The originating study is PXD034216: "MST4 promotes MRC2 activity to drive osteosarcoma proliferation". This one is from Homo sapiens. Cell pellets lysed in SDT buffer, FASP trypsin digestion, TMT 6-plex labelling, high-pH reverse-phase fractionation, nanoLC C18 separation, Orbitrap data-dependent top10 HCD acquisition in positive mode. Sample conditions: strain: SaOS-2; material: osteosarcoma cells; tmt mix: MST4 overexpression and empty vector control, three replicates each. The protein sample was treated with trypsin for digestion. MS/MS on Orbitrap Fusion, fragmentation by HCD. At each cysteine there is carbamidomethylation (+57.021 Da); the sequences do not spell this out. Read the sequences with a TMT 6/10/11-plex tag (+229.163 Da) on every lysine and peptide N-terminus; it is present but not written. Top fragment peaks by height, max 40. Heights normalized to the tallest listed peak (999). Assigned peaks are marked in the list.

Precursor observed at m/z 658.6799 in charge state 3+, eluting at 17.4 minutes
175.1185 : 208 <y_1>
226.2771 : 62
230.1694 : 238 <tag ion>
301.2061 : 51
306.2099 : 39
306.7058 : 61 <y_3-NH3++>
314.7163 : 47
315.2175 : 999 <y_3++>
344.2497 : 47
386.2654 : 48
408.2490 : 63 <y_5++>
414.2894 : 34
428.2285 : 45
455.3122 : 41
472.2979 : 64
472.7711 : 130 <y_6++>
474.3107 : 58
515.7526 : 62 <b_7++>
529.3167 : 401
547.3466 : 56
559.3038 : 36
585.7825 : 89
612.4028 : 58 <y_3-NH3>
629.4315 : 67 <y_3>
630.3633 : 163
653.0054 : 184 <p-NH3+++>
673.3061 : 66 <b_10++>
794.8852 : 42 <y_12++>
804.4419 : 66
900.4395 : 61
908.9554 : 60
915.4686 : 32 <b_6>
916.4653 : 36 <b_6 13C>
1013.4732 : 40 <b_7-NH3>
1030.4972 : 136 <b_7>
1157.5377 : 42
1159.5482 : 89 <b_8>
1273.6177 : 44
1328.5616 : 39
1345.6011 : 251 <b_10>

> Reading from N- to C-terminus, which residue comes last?
Arginine (R).

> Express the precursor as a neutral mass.
1973.018 Da, calculated as (m/z − 1.00728) × 3.

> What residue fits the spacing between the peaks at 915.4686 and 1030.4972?
Observed 115.0286, residue mass 115.0269, matched to aspartate (D).

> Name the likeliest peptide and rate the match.
RAAEEEDEADPKR [high]

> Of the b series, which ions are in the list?
b6, b7, b8 and b10.